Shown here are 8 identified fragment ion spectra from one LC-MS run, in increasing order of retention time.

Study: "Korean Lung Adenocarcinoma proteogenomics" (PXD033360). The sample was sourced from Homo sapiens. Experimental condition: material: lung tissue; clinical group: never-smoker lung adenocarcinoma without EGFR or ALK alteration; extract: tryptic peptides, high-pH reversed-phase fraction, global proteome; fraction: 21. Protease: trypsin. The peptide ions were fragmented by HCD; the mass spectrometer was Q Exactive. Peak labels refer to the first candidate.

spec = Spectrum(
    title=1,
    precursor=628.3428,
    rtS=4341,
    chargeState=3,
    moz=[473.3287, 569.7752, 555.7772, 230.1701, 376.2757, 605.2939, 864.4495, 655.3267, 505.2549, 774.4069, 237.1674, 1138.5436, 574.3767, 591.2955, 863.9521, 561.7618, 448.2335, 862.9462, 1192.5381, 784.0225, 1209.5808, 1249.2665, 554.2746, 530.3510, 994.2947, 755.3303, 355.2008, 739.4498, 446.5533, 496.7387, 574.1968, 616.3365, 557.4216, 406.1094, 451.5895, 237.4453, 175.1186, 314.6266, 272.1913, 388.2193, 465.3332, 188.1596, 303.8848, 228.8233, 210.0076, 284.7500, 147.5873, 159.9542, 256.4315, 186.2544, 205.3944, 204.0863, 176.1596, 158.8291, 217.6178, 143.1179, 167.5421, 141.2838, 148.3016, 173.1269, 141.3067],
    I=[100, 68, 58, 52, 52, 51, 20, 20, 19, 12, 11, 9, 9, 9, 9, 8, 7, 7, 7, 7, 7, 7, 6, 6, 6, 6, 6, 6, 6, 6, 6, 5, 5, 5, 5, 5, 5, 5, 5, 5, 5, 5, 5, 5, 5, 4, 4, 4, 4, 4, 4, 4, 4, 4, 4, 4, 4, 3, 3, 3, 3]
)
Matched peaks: 230.1701 [intact tag] | 237.1674 [y2++] | 355.2008 [b4++] | 376.2757 [y1+] | 448.2335 [b6++] | 473.3287 [y2+] | 496.7387 [b7-NH3++] | 505.2549 [b7++] | 569.7752 [b8++] | 574.3767 [y3+] | 605.2939 [b9++] | 1138.5436 [b8+] | 1209.5808 [b9+]
Proposed peptide: (tmt)-HRGEGENEAVTPK(tmt) at M+1 [99%]
Modified residues: a TMT 6/10/11-plex tag on the N-terminus and a TMT 6/10/11-plex tag on K13 | Elemental formula: C74[13C]8H134N22[15N]2O26 | Share of listed intensity explained: 54% | Bonds covered: 8 of 12 | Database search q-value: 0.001 | Protein: Reticulon-1 (RTN1, Q16799)

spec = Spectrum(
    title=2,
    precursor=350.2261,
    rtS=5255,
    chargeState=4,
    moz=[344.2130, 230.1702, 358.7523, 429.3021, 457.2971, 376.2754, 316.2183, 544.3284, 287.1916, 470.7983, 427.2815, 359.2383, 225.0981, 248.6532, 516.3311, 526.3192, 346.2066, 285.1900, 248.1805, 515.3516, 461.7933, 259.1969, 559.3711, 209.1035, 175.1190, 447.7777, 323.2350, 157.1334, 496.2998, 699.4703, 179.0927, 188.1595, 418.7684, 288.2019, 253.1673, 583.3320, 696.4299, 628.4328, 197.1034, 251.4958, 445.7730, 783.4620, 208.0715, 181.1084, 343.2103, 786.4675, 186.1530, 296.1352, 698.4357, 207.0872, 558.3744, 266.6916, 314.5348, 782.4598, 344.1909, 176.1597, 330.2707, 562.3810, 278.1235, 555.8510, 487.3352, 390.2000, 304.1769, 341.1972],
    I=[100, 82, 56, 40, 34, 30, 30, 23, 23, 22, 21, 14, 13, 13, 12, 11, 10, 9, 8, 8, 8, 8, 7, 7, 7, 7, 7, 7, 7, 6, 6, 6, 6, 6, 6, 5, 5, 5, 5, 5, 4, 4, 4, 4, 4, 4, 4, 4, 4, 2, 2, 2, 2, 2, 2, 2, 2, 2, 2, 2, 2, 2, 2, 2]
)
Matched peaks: 181.1084 [HA-CO internal] | 197.1034 [SH-CO internal] | 207.0872 [SH-H2O internal] | 209.1035 [HA internal] | 225.0981 [SH internal] | 230.1702 [intact tag] | 259.1969 [a1+] | 266.6916 [y2++] | 278.1235 [SHA-H2O internal] | 285.1900 [y5+++] | 287.1916 [b1+] | 296.1352 [SHA internal] | 316.2183 [a2+] | 323.2350 [y3++] | 341.1972 [b5++] | 344.2130 [b2+] | 358.7523 [y4++] | 376.2754 [y1+] | 418.7684 [y5-NH3++] | 427.2815 [y5++] | 429.3021 [a3+] | 457.2971 [b3+] | 461.7933 [y6-H2O++] | 470.7983 [y6++] | 515.3516 [y2-NH3+] | 516.3311 [a4+] | 526.3192 [b4-H2O+] | 544.3284 [b4+] | 555.8510 [y8++] | 628.4328 [y3-NH3+] | 699.4703 [y4-NH3+]
Proposed peptide: (tmt)-GGLSHALRK(tmt) at M+1 [99%]
Modified residues: a TMT 6/10/11-plex tag on the N-terminus and a TMT 6/10/11-plex tag on K9 | Elemental formula: C56[13C]8H111N17[15N]2O15 | Share of listed intensity explained: 78% | Bonds covered: 8 of 8 | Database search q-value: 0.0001 | Protein: TBC1 domain family member 15 (TBC1D15, Q8TC07)

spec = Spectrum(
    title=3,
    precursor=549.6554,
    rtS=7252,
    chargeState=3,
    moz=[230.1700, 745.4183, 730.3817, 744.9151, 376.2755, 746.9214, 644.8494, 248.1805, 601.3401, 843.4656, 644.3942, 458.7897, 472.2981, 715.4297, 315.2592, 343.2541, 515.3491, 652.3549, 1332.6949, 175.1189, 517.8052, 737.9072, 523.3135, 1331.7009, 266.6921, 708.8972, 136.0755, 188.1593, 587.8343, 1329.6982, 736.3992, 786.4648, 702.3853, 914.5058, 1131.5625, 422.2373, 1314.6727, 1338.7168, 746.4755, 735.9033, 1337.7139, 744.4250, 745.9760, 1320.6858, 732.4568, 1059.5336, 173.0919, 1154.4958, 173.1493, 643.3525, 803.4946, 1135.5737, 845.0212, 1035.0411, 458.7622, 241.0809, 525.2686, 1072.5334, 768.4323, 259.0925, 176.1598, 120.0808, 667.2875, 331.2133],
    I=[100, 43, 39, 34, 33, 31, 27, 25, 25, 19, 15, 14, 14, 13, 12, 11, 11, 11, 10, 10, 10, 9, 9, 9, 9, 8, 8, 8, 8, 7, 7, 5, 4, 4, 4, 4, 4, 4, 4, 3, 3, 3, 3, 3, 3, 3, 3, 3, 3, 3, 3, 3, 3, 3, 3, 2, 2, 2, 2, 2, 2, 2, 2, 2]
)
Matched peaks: 230.1700 [intact tag] | 266.6921 [y2++] | 315.2592 [a1+] | 331.2133 [y3++] | 343.2541 [b1+] | 376.2755 [y1+] | 458.7897 [y6++] | 472.2981 [b2+] | 515.3491 [y2-NH3+] | 523.3135 [y7++] | 587.8343 [y8++] | 601.3401 [b3+] | 643.3525 [y9-H2O++] | 644.3942 [y3-NH3+] | 652.3549 [y9++] | 702.3853 [a4+] | 715.4297 [y4-NH3+] | 730.3817 [b4+] | 732.4568 [y4+] | 786.4648 [y5-NH3+] | 803.4946 [y5+] | 843.4656 [b5+] | 914.5058 [b6+]
Proposed peptide: (tmt)-LEEELAAERK(tmt) at M+1 [99%]
Modified residues: a TMT 6/10/11-plex tag on the N-terminus and a TMT 6/10/11-plex tag on K10 | Elemental formula: C66[13C]8H126N16[15N]2O23 | Share of listed intensity explained: 53% | Bonds covered: 9 of 9 | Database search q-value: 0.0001 | Protein: CTTNBP2 N-terminal-like protein (CTTNBP2NL, Q9P2B4)

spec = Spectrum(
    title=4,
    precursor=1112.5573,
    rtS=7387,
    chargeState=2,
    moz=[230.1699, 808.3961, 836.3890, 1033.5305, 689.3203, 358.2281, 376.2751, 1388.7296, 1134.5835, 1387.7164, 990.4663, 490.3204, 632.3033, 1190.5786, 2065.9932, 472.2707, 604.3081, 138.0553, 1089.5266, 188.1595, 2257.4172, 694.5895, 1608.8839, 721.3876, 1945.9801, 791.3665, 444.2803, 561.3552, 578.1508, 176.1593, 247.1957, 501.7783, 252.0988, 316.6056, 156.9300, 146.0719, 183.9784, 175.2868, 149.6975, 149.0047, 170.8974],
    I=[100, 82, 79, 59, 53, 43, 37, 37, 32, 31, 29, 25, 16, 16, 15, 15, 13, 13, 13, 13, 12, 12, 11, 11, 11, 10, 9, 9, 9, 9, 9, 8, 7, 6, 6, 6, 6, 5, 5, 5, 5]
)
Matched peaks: 230.1699 [intact tag] | 358.2281 [b1+] | 376.2751 [y1+] | 444.2803 [a2+] | 472.2707 [b2+] | 490.3204 [y2+] | 561.3552 [y3+] | 604.3081 [a3+] | 632.3033 [b3+] | 689.3203 [b4+] | 721.3876 [y4+] | 808.3961 [a5+] | 836.3890 [b5+] | 990.4663 [b7+] | 1033.5305 [y7+] | 1089.5266 [b8+] | 1134.5835 [y8+] | 1190.5786 [b9+] | 1387.7164 [y11+] | 1388.7296 [y11+ iso1]
Proposed peptide: (tmt)-QNC(cam)GFPGVTPSQC(cam)ANK(tmt) at M+1 [99%]
Modified residues: a TMT 6/10/11-plex tag on the N-terminus, carbamidomethylation on C3, carbamidomethylation on C13 and a TMT 6/10/11-plex tag on K16 | Elemental formula: C88[13C]8H153N25[15N]2O29S2 | Share of listed intensity explained: 79% | Bonds covered: 12 of 15 | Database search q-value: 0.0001 | Protein: Trefoil factor 1 (TFF1, P04155)

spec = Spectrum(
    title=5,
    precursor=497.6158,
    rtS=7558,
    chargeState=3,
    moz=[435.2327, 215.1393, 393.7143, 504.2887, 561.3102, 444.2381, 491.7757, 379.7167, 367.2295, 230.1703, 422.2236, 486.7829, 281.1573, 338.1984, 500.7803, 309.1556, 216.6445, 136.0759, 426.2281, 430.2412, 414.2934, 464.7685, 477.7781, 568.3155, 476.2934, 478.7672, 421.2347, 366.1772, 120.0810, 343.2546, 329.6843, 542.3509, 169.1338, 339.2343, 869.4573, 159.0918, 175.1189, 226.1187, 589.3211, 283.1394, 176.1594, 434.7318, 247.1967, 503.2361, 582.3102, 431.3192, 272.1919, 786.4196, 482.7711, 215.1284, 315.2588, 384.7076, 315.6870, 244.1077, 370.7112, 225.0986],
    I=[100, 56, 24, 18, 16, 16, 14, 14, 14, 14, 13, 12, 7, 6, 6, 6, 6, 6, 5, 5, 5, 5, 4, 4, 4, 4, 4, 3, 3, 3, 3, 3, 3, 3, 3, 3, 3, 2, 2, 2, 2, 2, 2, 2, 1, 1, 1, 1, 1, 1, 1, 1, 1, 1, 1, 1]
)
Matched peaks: 136.0759 [imm. Y] | 215.1393 [y2+] | 226.1187 [PQ internal] | 230.1703 [intact tag] | 281.1573 [b3++] | 283.1394 [GPQ internal] | 329.6843 [b4++] | 339.2343 [a1+] | 367.2295 [b1+] | 384.7076 [b5-H2O++] | 393.7143 [b5++] | 435.2327 [b6-H2O++] | 444.2381 [b6++] | 476.2934 [a2+] | 491.7757 [b7-H2O++] | 500.7803 [b7++] | 504.2887 [b2+] | 561.3102 [b3+] | 582.3102 [b8++] | 786.4196 [b5+] | 869.4573 [b6-H2O+]
Proposed peptide: (tmt)-HHGPQTLYLPV [99%]
Modified residues: a TMT 6/10/11-plex tag on the N-terminus | Elemental formula: C67[13C]4H108N17[15N]O17 | Error: +0.8 ppm | Share of listed intensity explained: 70% | Bonds covered: 9 of 10 | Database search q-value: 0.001 | Protein: Neutral alpha-glucosidase AB (GANAB, Q14697) | Termini: one end was not made by the enzyme

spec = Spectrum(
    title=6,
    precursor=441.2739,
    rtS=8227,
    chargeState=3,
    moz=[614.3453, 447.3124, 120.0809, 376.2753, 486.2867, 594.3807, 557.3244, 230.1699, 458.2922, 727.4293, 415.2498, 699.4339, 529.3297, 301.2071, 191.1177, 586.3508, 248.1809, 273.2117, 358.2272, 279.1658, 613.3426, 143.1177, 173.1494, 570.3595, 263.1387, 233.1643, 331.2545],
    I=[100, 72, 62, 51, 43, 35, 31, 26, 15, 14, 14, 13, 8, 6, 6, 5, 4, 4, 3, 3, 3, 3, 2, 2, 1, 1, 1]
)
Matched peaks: 120.0809 [imm. F] | 230.1699 [intact tag] | 273.2117 [a1+] | 301.2071 [b1+] | 358.2272 [b2+] | 376.2753 [y1+] | 415.2498 [b3+] | 447.3124 [y2+] | 458.2922 [a4+] | 486.2867 [b4+] | 529.3297 [a5+] | 557.3244 [b5+] | 586.3508 [a6+] | 594.3807 [y3+] | 614.3453 [b6+] | 699.4339 [a7+] | 727.4293 [b7+]
Proposed peptide: (tmt)-AGGAAGLFAK(tmt) at M+1 [99%]
Modified residues: a TMT 6/10/11-plex tag on the N-terminus and a TMT 6/10/11-plex tag on K10 | Elemental formula: C55[13C]8H103N13[15N]2O15 | Share of listed intensity explained: 95% | Bonds covered: 9 of 9 | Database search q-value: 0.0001 | Protein: Bridging integrator 2 (BIN2, Q9UBW5)

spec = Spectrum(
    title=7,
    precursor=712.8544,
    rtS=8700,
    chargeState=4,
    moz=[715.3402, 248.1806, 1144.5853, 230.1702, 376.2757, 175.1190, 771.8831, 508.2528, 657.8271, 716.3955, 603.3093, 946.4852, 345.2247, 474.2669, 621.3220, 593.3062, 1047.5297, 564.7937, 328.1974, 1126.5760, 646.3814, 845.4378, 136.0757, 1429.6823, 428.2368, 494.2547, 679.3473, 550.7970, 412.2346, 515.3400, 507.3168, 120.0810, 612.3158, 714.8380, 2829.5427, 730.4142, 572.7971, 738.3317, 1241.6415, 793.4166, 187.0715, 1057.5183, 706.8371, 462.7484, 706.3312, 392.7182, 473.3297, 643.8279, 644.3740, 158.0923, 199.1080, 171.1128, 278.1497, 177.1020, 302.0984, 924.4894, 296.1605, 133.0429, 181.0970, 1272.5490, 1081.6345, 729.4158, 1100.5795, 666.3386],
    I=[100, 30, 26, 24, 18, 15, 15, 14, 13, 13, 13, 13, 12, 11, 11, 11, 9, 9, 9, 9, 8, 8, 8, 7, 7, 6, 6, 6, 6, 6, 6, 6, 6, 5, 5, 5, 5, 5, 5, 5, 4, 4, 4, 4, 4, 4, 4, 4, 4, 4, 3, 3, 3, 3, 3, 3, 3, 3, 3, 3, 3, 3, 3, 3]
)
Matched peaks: 133.0429 [imm. C(cam)] | 158.0923 [y1-NH3+] | 175.1190 [y1+] | 230.1702 [intact tag] | 278.1497 [PPT-H2O internal] | 296.1605 [PPT internal] | 302.0984 [GED internal] | 328.1974 [y3-NH3+] | 345.2247 [y3+] | 474.2669 [y4+] | 572.7971 [y10++] | 603.3093 [y5+] | 612.3158 [y11-H2O++] | 621.3220 [y11++] | 716.3955 [y6+] | 738.3317 [b10-H2O++] | 845.4378 [y7+] | 946.4852 [y8+] | 1047.5297 [y9+] | 1126.5760 [y10-H2O+] | 1144.5853 [y10+] | 1241.6415 [y11+] | 1429.6823 [b10-CH4SO+]
Proposed peptide: (tmt)-RWM(ox)EAC(cam)LGEDLPPTTELEEGLR at M+1 [85%]
Modified residues: a TMT 6/10/11-plex tag on the N-terminus, oxidation on M3 and carbamidomethylation on C6 | Elemental formula: C119[13C]4H196N31[15N]O41S2 | Share of listed intensity explained: 37% | Bonds covered: 10 of 21 | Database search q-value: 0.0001 | Protein: Ras GTPase-activating-like protein IQGAP1 (IQGAP1, P46940)

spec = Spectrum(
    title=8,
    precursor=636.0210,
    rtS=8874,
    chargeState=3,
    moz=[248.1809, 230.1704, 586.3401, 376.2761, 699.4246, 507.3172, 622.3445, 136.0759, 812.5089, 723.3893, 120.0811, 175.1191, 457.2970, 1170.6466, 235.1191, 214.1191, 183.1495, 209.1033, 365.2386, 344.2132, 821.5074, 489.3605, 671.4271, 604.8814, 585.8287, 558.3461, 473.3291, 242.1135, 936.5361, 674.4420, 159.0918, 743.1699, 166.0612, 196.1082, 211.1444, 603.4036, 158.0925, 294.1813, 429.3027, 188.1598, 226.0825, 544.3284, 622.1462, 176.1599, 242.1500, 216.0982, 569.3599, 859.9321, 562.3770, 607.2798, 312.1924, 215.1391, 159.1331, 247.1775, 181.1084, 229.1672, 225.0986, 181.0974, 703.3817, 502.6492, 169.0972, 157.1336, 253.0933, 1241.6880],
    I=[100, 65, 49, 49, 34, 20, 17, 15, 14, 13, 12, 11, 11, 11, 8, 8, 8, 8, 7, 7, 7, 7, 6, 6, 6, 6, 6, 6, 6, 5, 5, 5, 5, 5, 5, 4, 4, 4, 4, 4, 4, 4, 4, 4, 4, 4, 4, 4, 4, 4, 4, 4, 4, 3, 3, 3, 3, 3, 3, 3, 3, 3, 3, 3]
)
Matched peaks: 230.1704 [intact tag] | 344.2132 [b1+] | 376.2761 [y1+] | 429.3027 [a2+] | 457.2970 [b2+] | 507.3172 [y2+] | 558.3461 [a3+] | 586.3401 [b3+] | 622.3445 [y3+] | 671.4271 [a4+] | 699.4246 [b4+] | 723.3893 [y4+] | 812.5089 [b5+]
Proposed peptide: (tmt)-NLEILQNQTDMK(tmt) at M+1 [95%]
Modified residues: a TMT 6/10/11-plex tag on the N-terminus and a TMT 6/10/11-plex tag on K12 | Elemental formula: C76[13C]8H143N19[15N]2O26S | Share of listed intensity explained: 45% | Bonds covered: 9 of 11 | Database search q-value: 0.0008 | Protein: DNA mismatch repair protein Msh3 (MSH3, P20585)